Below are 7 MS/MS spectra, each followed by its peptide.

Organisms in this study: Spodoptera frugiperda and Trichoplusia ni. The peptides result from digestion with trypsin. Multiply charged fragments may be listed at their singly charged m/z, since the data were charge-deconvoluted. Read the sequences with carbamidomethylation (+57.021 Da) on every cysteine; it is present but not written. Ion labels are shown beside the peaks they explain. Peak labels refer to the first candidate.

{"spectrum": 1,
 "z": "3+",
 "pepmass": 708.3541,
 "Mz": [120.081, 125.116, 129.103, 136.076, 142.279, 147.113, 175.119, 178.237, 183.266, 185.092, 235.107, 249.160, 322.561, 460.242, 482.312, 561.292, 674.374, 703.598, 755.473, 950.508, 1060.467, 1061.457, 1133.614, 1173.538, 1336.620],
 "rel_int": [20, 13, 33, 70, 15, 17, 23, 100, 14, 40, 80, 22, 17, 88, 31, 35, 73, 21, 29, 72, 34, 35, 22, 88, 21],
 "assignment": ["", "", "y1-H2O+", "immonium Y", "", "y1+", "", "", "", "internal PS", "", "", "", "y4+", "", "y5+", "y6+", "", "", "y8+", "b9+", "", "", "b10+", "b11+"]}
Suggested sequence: REPLCTMDGIYLITPSEK
Confidence: good, 90%
Calculated mass: 2122.0439 Da
Precursor error: -1.6 ppm
Share of listed intensity explained: 56%
Measured neutral mass: 2122.040 Da

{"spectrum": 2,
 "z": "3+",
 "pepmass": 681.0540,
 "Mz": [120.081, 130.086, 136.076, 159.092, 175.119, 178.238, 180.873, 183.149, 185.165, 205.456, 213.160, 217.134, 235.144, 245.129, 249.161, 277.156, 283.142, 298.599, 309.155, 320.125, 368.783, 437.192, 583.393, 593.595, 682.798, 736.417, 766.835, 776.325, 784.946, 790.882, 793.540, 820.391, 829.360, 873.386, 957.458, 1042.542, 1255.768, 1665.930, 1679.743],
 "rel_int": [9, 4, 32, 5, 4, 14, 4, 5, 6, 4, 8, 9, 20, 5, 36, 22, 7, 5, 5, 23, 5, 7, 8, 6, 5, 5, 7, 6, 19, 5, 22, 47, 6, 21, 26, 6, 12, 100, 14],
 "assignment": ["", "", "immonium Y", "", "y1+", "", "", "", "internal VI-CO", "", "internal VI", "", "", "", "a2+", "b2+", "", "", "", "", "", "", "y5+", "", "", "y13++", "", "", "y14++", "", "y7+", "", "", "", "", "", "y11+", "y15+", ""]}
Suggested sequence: LYVPPSEPHLDPIPVVIR
Confidence: good, 90%
Calculated mass: 2040.1408 Da
Precursor error: -0.3 ppm
Share of listed intensity explained: 50%
Measured neutral mass: 2040.140 Da

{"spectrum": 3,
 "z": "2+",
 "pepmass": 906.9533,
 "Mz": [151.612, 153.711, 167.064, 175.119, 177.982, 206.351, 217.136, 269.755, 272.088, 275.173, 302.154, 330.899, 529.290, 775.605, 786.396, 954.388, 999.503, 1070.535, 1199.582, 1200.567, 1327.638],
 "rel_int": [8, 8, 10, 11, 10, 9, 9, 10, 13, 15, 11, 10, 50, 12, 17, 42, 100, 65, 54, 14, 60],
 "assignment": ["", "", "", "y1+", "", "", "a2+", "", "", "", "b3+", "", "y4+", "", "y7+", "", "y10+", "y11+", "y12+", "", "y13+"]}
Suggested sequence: LMGALQEAGGVGAEPAWR
Confidence: good, 90%
Calculated mass: 1811.8989 Da
Precursor error: -3.8 ppm
Share of listed intensity explained: 70%
From protein: Gamma-tubulin complex component 3 homolog isoform X1 (LOC113492718, A0A7E5VCX4)
Measured neutral mass: 1811.892 Da

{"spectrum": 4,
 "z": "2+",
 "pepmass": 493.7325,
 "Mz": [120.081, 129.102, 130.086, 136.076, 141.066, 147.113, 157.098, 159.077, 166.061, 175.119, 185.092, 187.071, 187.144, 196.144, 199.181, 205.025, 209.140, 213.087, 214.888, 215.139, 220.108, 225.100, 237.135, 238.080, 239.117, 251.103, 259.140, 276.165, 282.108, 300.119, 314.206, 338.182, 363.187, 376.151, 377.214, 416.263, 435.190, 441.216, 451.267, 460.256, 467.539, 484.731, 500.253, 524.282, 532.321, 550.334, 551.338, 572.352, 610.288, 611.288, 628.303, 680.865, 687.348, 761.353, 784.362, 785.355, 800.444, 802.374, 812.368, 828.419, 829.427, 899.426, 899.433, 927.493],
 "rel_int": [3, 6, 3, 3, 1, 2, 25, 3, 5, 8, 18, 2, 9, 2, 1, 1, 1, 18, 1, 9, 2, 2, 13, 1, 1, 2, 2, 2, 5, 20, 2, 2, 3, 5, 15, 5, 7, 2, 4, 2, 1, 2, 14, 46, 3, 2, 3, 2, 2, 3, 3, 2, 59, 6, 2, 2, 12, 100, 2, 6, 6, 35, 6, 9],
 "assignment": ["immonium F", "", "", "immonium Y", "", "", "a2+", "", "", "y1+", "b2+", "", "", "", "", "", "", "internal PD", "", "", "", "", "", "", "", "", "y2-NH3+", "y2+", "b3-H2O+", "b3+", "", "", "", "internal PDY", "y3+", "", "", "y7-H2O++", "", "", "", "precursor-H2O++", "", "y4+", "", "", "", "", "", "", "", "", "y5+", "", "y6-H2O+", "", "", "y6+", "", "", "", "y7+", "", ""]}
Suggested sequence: SPDYFTTR
Confidence: firm, 99%
Calculated mass: 985.4505 Da
Precursor error: -0.1 ppm
Share of listed intensity explained: 68%
From protein: DNA-directed RNA polymerase III subunit RPC5 (LOC113494687, A0A7E5VL33)
Measured neutral mass: 985.450 Da

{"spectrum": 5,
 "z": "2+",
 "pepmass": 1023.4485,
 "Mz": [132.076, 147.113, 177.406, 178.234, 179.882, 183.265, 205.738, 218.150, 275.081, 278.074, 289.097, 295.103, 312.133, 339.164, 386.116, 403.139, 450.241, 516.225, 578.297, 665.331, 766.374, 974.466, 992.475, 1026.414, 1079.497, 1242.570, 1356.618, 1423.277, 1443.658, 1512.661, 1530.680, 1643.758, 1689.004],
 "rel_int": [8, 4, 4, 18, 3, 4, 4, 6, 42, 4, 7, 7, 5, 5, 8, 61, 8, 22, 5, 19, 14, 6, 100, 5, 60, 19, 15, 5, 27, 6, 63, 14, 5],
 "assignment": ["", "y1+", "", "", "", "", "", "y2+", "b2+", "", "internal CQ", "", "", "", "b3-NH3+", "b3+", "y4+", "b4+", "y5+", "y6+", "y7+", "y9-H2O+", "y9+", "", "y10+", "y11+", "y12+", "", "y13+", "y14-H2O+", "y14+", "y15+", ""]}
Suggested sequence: NCQLSSNYSPETSQTMAK
Confidence: firm, 99%
Calculated mass: 2044.8830 Da
Precursor error: -0.3 ppm
Share of listed intensity explained: 87%
Measured neutral mass: 2044.882 Da

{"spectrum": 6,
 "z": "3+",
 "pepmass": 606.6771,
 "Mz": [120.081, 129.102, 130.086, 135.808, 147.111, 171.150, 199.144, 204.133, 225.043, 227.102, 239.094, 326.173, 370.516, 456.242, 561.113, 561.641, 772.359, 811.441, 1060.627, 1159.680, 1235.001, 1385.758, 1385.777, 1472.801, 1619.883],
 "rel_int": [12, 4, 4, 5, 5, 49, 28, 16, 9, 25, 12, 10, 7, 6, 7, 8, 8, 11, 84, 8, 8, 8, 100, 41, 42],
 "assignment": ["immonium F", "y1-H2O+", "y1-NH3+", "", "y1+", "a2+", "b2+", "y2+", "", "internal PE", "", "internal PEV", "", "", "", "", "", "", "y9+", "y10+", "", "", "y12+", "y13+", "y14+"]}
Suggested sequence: VVFSPEVPIRLDYVGK
Confidence: good, 90%
Calculated mass: 1817.0087 Da
Precursor error: +0.4 ppm
Share of listed intensity explained: 83%
Measured neutral mass: 1817.009 Da

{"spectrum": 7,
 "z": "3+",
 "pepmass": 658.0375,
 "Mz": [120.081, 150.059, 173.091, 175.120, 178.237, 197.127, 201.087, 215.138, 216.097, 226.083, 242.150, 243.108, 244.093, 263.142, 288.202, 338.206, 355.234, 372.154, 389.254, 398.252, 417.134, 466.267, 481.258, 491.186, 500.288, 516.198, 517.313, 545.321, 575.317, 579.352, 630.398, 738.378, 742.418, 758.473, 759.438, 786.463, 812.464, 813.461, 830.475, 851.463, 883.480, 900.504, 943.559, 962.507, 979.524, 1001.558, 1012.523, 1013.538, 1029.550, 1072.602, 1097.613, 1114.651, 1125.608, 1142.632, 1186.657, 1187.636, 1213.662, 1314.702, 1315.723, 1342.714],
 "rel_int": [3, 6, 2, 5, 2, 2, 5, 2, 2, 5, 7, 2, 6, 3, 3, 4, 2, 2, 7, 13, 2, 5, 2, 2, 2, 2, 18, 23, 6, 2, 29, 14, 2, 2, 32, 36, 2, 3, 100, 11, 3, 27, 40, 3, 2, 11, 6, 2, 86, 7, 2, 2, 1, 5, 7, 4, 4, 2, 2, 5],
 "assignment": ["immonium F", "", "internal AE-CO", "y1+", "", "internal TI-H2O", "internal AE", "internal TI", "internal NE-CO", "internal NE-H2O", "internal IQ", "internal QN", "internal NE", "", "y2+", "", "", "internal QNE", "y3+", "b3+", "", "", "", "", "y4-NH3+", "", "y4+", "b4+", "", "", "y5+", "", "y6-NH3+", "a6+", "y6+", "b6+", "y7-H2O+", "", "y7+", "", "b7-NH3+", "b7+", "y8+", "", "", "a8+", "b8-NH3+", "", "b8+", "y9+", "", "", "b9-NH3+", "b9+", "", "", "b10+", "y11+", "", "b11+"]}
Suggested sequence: RIQFLQNEIAELQTIR
Confidence: firm, 99%
Calculated mass: 1971.0902 Da
Precursor error: +0.3 ppm
Share of listed intensity explained: 85%
From protein: MICOS complex subunit MIC60 (LOC113494706, A0A7E5VKW5)
Measured neutral mass: 1971.091 Da